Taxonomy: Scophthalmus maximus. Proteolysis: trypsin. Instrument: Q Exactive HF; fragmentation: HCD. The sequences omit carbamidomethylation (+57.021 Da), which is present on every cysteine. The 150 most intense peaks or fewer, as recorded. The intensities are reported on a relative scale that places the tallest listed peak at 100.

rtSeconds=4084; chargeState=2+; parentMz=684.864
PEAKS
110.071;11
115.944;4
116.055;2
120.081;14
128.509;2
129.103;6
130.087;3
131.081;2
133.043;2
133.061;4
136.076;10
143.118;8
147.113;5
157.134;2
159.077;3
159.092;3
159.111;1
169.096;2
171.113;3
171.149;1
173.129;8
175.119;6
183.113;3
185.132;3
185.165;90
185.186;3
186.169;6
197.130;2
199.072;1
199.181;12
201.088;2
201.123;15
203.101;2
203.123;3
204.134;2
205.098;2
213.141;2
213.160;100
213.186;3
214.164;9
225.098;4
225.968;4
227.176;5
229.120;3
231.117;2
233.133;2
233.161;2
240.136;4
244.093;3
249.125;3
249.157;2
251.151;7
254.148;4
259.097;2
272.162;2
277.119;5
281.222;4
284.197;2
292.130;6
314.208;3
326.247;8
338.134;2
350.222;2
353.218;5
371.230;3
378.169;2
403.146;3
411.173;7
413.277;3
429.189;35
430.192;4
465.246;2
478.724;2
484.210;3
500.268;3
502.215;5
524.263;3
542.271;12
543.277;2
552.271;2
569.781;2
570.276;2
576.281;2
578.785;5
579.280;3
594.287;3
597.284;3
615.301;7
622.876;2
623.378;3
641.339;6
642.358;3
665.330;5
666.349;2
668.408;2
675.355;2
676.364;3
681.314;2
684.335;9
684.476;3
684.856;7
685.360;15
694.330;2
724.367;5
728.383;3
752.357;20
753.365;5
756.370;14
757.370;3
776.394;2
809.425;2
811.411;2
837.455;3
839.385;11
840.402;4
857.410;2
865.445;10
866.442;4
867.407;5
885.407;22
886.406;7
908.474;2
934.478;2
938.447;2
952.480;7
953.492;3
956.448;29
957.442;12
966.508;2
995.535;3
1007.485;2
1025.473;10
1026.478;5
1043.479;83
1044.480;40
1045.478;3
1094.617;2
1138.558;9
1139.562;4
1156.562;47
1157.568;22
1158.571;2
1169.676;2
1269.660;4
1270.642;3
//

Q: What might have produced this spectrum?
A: VLISAEDVLHSW (near certain)

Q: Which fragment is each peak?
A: 205.098 y(1), 292.130 y(2), 429.189 y(3), 542.271 y(4), 641.339 y(5), 756.370 y(6), 885.407 y(7), 956.448 y(8), 478.724 y(8)^2, 1043.479 y(9), 1156.562 y(10), 578.785 y(10)^2, 1269.660 y(11), 213.160 b(2), 326.247 b(3), 413.277 b(4), 728.383 b(7), 411.173 y(3)-H2O, 524.263 y(4)-H2O, 867.407 y(7)-H2O, 938.447 y(8)-H2O, 1025.473 y(9)-H2O, 1138.558 y(10)-H2O, 569.781 y(10)-H2O^2, 185.165 a(2), 131.081 SA-CO internal, 159.077 SA internal, 173.129 IS-CO internal, 183.113 IS-H2O internal, 199.181 LI-CO internal, 201.088 AE internal, 201.123 IS internal, 225.098 HS internal, 227.176 LI internal, 251.151 LH internal, 254.148 ISA-H2O internal, 272.162 ISA internal, 314.208 LIS internal, 350.222 VLH internal, 403.146 SAED internal, 465.246 DVLH internal, 110.071 immonium H, 159.092 immonium W, 186.169 a(2) 13C, 214.164 b(2) 13C, 430.192 y(3) 13C, 543.277 y(4) 13C, 757.370 y(6) 13C, 886.406 y(7) 13C, 1026.478 y(9)-H2O 13C, 1044.480 y(9) 13C, 1045.478 y(9) 13C2, 1139.562 y(10)-H2O 13C, 1157.568 y(10) 13C, 1158.571 y(10) 13C2

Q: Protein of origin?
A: Cytochrome c oxidase subunit 2 (COII, E6YB63), residues 152 to 163; number of other genes with the same peptide: 1.

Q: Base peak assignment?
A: At m/z 213.160: b(2), corresponding to the first 2 residues (VL), charge 1+.

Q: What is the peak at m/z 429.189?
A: Ion y(3) is the peak at m/z 429.189: the last 3 residues (HSW), charge 1+.